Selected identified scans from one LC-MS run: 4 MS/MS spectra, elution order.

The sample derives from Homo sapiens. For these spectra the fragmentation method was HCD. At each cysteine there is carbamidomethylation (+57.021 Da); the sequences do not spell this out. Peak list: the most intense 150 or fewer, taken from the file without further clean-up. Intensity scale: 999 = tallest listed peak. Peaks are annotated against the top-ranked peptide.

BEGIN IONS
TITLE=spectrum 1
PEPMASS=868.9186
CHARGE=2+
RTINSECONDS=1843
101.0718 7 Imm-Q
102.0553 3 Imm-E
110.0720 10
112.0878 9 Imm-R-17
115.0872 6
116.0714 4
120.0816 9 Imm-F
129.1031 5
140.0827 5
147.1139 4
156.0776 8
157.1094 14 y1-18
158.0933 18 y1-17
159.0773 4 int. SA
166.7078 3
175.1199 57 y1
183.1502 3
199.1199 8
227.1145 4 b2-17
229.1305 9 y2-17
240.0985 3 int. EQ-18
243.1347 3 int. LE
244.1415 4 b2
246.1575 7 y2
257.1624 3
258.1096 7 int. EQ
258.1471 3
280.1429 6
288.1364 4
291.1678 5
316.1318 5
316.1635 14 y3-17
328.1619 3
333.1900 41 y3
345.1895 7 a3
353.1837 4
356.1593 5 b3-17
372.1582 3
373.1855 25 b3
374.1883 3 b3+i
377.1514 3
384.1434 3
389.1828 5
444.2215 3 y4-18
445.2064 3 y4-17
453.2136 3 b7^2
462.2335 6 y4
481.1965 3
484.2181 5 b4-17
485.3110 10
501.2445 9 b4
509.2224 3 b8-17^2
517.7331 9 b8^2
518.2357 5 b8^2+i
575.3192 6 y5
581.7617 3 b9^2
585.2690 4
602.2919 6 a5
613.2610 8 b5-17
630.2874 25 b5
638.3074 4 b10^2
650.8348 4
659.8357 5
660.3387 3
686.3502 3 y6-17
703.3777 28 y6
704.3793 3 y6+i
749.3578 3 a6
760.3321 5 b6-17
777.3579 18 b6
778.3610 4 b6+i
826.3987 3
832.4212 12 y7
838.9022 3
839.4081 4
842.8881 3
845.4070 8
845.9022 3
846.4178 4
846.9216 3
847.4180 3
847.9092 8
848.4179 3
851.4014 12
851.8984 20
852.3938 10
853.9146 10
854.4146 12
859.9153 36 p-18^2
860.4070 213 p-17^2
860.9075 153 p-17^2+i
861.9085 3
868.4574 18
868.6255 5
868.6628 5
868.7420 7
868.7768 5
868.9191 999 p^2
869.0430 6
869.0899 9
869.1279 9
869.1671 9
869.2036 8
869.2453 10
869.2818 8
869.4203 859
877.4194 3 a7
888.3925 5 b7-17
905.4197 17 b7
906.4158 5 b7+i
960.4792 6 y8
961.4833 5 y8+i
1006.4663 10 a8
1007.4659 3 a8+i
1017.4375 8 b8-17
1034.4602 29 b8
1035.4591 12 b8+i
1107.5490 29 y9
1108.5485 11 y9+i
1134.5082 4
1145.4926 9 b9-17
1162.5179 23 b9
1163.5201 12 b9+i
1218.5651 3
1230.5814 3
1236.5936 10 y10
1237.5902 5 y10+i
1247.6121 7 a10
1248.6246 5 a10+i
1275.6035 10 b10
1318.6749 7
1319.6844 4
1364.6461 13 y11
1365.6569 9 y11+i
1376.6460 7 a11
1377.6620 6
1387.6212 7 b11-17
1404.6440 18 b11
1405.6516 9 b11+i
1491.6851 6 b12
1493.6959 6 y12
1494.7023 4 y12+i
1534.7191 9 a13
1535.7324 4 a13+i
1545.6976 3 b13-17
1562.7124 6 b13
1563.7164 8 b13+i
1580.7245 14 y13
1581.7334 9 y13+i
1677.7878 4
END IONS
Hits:
  RSEQEFQEQLESAR (prob. 99%)

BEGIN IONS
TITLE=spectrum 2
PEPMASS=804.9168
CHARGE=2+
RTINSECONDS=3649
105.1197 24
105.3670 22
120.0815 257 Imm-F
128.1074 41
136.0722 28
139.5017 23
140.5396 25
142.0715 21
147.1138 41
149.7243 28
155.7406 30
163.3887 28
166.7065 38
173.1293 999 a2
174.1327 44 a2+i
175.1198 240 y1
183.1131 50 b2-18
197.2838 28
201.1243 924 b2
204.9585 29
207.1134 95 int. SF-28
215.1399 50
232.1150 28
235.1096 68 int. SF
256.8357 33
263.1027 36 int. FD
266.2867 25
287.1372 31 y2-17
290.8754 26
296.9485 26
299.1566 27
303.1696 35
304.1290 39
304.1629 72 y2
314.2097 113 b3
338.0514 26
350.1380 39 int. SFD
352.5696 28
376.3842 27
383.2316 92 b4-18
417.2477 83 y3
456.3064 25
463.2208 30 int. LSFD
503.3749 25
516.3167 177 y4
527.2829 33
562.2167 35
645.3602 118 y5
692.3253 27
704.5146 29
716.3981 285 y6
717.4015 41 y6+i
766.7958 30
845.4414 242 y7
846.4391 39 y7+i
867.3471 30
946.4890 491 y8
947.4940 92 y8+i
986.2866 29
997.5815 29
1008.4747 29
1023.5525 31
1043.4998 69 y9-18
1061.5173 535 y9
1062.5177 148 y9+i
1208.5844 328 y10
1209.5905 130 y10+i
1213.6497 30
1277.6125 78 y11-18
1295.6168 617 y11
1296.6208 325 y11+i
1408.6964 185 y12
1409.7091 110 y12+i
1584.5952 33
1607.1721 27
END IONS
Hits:
  SILSFDTEAEVLER (prob. 99%)

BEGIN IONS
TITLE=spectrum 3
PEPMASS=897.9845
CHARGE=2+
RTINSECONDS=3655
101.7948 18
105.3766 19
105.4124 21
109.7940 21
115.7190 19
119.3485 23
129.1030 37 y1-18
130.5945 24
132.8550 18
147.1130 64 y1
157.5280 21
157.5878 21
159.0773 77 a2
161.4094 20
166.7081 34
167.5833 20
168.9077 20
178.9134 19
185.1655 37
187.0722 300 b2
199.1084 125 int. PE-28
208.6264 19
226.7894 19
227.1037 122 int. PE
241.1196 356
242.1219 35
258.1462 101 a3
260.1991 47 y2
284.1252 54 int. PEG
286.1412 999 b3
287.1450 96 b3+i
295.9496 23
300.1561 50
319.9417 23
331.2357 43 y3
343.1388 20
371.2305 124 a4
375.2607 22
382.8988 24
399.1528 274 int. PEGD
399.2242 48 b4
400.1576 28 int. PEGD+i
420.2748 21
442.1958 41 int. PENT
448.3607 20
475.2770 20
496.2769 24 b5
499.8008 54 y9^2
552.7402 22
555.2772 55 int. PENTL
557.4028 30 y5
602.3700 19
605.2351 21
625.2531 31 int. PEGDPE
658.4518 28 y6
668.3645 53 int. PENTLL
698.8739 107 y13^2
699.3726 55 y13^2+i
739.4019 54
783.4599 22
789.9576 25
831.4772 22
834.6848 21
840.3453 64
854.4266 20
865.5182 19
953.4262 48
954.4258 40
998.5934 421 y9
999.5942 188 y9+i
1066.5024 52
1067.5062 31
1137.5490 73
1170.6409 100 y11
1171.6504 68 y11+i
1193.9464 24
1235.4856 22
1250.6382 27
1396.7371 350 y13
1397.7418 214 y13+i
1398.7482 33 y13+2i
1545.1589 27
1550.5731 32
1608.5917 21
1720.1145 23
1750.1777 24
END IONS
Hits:
  N(deam)AVIPEGDPENTLLALK (prob. 99%)

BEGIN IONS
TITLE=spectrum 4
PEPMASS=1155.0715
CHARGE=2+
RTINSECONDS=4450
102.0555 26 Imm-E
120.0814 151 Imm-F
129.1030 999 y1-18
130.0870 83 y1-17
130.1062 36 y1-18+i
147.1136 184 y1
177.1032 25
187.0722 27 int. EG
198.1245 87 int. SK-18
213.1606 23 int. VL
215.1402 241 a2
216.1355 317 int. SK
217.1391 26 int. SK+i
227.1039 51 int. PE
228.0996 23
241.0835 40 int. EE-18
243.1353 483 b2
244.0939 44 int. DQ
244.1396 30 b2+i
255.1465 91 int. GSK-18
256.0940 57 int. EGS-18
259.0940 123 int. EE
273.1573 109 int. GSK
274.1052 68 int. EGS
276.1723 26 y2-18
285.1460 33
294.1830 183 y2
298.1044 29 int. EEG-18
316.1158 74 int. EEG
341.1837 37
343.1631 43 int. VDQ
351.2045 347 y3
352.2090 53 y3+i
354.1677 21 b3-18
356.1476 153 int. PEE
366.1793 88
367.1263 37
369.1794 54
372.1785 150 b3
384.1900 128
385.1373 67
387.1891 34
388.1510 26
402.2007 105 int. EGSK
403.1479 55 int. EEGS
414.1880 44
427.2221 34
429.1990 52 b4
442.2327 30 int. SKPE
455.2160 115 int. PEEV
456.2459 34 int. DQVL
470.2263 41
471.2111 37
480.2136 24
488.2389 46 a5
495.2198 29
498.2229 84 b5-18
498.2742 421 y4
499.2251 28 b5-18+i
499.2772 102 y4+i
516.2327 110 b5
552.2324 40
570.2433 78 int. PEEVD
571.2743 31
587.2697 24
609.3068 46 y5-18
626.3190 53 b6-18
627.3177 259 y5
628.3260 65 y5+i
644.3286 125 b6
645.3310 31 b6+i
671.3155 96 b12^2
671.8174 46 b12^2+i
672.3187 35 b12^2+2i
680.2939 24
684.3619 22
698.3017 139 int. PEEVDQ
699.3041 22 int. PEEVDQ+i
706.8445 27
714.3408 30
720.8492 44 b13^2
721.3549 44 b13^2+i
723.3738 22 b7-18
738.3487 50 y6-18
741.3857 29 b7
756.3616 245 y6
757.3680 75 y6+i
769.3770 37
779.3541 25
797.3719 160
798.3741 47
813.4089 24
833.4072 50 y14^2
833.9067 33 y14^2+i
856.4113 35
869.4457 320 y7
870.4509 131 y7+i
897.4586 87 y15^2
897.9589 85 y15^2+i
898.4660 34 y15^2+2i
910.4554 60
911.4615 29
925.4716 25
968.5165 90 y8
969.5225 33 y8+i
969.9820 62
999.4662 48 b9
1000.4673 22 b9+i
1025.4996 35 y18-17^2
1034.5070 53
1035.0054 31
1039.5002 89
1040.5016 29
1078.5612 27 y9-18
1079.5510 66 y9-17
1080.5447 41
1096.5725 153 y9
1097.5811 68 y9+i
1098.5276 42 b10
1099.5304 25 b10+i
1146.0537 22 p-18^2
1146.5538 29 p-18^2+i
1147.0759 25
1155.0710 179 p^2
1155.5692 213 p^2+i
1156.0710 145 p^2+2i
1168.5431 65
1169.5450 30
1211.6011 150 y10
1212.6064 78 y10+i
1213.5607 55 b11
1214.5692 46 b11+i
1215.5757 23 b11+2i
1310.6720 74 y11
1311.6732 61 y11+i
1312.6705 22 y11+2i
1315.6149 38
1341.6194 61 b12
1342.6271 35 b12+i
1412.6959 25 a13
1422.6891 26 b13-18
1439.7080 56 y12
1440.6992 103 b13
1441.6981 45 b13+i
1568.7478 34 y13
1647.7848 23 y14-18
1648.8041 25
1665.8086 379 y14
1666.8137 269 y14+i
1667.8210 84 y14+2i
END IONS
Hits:
  LEEGSKPEEVDQVLEEFGFK (prob. 99%)